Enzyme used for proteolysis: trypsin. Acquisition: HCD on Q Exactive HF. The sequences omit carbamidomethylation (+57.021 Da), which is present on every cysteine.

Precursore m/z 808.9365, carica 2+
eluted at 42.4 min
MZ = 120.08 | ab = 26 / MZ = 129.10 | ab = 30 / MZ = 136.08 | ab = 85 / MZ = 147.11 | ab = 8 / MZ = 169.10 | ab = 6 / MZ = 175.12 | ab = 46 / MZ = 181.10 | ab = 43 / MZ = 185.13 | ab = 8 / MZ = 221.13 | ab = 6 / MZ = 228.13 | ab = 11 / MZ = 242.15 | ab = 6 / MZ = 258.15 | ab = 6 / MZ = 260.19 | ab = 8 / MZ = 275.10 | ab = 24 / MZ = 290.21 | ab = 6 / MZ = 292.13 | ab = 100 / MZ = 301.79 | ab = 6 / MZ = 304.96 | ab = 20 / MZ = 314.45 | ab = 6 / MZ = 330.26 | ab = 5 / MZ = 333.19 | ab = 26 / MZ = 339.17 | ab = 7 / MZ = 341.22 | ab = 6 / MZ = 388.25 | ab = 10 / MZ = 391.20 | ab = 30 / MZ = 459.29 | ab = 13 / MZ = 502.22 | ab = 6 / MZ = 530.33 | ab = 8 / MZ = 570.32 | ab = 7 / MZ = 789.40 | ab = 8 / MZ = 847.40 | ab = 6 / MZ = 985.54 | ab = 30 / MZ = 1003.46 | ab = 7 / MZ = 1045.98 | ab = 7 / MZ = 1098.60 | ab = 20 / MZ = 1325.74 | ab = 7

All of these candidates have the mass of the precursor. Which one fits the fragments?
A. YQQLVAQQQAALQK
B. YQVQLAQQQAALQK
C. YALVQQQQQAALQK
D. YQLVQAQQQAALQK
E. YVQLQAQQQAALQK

Candidate B: YQVQLAQQQAALQK. How many b and y ions does each candidate match? 7 for A, 9 for B, 4 for C, 7 for D and 6 for E.

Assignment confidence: very high, 99%
Peak identities: 129.10 y1-H2O+, 136.08 imm. Y, 147.11 y1+, 185.13 internal-LA, 228.13 internal-QV, 258.15 y2-NH3+, 275.10 b2-NH3+, 292.13 b2+, 341.22 internal-VQL, 388.25 y3+, 391.20 b3+, 459.29 y4+, 530.33 y5+, 985.54 y9+, 1098.60 y10+, 1325.74 y12+